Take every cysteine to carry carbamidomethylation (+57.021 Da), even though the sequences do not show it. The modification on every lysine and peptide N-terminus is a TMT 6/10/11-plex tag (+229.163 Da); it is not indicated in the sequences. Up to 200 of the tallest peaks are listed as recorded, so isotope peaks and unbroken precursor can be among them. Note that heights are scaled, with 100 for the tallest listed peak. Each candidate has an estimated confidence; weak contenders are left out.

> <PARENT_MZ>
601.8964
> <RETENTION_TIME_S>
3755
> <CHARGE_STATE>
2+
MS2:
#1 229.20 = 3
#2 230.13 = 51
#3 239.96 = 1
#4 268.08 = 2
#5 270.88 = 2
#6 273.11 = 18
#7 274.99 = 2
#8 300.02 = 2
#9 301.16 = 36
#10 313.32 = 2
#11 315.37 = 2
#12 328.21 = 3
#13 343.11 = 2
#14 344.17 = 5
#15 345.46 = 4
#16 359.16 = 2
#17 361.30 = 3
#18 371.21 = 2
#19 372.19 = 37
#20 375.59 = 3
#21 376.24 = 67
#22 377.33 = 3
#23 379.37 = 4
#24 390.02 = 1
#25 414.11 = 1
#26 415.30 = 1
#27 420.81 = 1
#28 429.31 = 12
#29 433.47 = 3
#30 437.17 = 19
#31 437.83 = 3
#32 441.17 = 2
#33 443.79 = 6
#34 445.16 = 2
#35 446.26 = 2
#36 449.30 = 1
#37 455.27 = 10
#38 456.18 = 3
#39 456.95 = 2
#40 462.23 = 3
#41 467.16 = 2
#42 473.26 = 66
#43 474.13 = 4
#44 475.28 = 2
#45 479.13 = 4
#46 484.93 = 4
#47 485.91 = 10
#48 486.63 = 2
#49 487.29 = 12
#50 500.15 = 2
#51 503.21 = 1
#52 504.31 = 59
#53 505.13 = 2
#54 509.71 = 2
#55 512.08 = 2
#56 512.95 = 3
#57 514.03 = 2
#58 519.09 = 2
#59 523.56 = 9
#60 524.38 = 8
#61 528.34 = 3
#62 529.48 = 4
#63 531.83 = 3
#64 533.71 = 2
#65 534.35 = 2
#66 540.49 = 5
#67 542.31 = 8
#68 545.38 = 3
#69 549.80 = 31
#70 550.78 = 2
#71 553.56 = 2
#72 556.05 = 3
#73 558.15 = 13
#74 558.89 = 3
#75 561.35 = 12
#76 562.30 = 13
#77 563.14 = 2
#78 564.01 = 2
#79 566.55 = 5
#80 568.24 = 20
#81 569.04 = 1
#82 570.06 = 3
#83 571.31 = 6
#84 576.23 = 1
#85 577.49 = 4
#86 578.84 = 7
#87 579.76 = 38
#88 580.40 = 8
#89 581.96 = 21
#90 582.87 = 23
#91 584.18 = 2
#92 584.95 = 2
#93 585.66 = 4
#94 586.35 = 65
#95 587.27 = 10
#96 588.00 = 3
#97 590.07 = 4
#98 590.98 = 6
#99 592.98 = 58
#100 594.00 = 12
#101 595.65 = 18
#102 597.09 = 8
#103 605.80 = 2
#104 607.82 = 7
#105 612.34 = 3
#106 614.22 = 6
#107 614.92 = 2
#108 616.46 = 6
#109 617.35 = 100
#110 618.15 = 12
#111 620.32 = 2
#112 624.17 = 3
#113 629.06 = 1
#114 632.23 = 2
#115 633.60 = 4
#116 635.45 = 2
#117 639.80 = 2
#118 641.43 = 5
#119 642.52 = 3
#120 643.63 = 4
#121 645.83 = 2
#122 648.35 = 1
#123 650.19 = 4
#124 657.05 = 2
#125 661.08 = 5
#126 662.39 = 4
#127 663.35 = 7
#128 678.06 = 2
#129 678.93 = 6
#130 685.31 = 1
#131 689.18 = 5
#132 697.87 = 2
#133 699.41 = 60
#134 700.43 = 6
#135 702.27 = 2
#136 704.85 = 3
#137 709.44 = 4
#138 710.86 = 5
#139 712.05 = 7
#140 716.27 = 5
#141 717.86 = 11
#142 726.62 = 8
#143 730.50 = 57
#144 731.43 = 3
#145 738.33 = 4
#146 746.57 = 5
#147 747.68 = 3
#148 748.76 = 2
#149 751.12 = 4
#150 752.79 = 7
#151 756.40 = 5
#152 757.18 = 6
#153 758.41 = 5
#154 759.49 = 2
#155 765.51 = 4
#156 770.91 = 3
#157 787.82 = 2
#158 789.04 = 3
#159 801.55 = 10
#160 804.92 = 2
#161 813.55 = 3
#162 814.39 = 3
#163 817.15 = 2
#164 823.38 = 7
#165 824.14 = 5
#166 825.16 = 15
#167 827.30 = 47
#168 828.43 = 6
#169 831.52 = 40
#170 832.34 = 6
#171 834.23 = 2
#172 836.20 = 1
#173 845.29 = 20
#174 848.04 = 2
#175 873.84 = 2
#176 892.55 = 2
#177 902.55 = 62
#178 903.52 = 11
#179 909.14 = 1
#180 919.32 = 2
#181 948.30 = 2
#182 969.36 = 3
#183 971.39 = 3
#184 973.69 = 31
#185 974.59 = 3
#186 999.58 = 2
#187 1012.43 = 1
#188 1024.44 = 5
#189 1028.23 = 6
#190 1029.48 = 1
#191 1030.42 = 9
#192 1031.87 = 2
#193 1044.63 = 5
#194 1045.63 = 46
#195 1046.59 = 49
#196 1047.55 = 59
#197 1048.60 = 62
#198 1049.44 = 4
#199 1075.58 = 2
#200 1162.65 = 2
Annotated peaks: 617.35 is y3, 376.24 is y1, 473.26 is b3, 586.35 is b4, 902.55 is y6, 699.41 is b5, 504.31 is y2, 592.98 is precursor-H2O++, 730.50 is y4, 831.52 is y5, 372.19 is b2, 301.16 is b1, 568.24 is b4-H2O, 273.11 is a1, 487.29 is y2-NH3, 903.52 is y6 isotope, 455.27 is b3-H2O, 587.27 is b4 isotope, 700.43 is b5 isotope, 832.34 is y5 isotope, 344.17 is a2, 474.13 is b3 isotope, 456.18 is b3-H2O isotope, 731.43 is y4 isotope, 813.55 is y5-H2O, 377.33 is y1 isotope, 505.13 is y2 isotope, 569.04 is b4-H2O isotope
Proposed peptide: AATIIQK (99%)
Modified residues: only the fixed ones
Chemical formula: C49[13C]8H101N11[15N]2O14
Theoretical neutral mass: 1201.7800 Da
Error: -1.5 ppm
From protein: Unconventional myosin-Va (MYO5A, Q9Y4I1)
Organism: Homo sapiens
Observed mass: 1201.778 Da
Stretches of unproven order: none

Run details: The origin of the sample is Homo sapiens. Digestion enzyme: trypsin. Fragmentation by CID; spectra measured on Orbitrap Fusion. Fragment tolerance: 0.5 m/z.